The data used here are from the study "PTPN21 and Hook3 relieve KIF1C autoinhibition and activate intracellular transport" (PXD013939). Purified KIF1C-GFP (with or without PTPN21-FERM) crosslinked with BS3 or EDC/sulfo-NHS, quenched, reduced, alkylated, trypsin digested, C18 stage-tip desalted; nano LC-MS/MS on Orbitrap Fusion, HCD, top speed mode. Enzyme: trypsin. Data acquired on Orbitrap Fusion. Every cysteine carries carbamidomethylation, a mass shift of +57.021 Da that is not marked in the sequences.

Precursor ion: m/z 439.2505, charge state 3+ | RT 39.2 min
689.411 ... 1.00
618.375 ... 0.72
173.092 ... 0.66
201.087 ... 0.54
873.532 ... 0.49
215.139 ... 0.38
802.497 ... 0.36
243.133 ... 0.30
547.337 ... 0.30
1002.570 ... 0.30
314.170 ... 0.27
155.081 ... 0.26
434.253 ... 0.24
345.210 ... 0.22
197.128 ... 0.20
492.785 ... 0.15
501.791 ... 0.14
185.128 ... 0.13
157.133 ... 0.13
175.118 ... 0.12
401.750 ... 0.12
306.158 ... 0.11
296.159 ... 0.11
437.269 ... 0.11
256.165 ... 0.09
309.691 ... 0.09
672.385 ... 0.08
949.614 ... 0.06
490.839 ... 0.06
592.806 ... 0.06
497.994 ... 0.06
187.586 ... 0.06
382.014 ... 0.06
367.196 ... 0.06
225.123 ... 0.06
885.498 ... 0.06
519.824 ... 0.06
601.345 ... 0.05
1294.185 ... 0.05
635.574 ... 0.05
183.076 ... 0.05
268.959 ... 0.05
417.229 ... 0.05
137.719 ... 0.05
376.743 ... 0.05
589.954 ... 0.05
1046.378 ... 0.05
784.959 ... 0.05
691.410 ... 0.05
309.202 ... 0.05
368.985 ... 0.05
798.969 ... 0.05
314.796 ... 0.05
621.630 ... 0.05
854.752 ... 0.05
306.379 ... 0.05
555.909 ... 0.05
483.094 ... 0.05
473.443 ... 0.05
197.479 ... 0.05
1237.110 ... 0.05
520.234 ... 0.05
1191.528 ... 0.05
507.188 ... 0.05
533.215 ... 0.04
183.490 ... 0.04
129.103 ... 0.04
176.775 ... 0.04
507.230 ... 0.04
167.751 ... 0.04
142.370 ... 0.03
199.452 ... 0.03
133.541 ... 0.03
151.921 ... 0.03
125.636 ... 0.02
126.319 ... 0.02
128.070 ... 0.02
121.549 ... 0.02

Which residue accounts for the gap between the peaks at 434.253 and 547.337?
The residue mass of leucine or isoleucine (L/I) is 113.084, which matches the gap of 113.084.

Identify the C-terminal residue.
Arginine, i.e. R.

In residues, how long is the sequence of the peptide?
12 amino acid residues.

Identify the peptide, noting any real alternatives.
AEIEALAALKMR - firm, 99%

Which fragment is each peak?
157.133 = int. AL-CO, 173.092 = a2, 175.118 = y1, 183.076 = b2-H2O, 185.128 = int. AL, 201.087 = b2, 215.139 = int. EI-CO, 225.123 = int. EI-H2O, 243.133 = int. EI, 256.165 = int. ALA, 296.159 = b3-H2O, 306.158 = y2, 309.691 = y5(2+), 314.170 = b3, 345.210 = y6(2+), 401.750 = y7(2+), 417.229 = y3-NH3, 434.253 = y3, 437.269 = y8(2+), 492.785 = y9-H2O(2+), 501.791 = y9(2+), 547.337 = y4, 601.345 = y5-NH3, 618.375 = y5, 672.385 = y6-NH3, 689.411 = y6, 802.497 = y7, 873.532 = y8, 1002.570 = y9

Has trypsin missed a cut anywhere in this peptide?
Number missed: 1, directly after K10.